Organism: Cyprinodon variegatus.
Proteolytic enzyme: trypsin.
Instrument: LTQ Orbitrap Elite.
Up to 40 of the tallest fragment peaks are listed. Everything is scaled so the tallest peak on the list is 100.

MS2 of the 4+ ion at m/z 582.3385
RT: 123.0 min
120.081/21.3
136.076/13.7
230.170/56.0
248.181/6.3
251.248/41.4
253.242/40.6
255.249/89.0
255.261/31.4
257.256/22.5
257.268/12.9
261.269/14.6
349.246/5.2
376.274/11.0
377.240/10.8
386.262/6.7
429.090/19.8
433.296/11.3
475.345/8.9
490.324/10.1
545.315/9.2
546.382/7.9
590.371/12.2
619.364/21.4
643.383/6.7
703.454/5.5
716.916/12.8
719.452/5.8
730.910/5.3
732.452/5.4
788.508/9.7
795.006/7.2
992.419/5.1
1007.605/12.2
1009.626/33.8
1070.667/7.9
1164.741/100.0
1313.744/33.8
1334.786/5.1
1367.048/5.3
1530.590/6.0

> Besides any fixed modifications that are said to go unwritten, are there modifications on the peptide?
Yes. Reportable: a TMT 6/10/11-plex tag on the N-terminus, a TMT 6/10/11-plex tag on K6 and a TMT 6/10/11-plex tag on K14.

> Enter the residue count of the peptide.
The peptide has 14 residues.

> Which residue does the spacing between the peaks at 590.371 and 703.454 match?
They sit 113.083 apart, and that matches leucine or isoleucine (L/I) (residue mass 113.084).

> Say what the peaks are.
{"y1": 376.27, "y2": 475.35, "y3": 590.37, "y4": 703.45, "b6": 1070.67, "b8": 1313.74, "b9²⁺": 730.91, "imm F": 120.08, "imm Y": 136.08, "whole tag": 230.17}

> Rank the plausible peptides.
(tmt)-AISPDK(tmt)ENFYLDVK(tmt)
Certainty: 0.99

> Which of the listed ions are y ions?
y1, y2, y3 and y4.

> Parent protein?
NAD(P) transhydrogenase, mitochondrial (A0A3Q2D1J0), residues 399 to 412.

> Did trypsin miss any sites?
The enzyme failed to cut after K6, giving a count of 1.

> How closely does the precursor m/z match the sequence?
Expected m/z 582.3370; deviation +2.6 ppm.